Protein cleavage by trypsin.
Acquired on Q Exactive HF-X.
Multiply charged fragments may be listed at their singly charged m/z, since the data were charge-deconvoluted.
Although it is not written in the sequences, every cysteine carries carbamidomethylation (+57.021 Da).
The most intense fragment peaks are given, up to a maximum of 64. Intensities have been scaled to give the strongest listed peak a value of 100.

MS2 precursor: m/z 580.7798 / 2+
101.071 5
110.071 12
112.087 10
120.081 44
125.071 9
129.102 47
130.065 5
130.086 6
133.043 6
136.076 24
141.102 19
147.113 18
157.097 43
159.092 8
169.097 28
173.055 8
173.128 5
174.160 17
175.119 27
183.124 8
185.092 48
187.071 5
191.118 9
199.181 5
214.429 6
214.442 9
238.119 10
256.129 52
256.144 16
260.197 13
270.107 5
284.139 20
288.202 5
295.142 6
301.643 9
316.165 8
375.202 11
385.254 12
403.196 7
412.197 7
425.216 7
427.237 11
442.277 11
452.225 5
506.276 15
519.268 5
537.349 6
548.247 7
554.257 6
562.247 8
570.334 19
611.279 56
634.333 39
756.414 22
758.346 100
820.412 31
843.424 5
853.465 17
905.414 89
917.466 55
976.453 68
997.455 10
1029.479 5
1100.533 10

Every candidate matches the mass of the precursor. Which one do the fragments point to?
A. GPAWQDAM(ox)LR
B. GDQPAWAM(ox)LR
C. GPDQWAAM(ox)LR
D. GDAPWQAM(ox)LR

D

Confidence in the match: near certain, 99%
Peak assignments: 175.119: y(1) | 288.202: y(2) | 506.276: y(4) | 634.333: y(5) | 820.412: y(6) | 917.466: y(7) | 173.055: b(2) | 442.277: y(4)-64 | 570.334: y(5)-64 | 756.414: y(6)-64 | 853.465: y(7)-64 | 101.071: Imm-Q | 112.087: Imm-R-17 | 159.092: Imm-W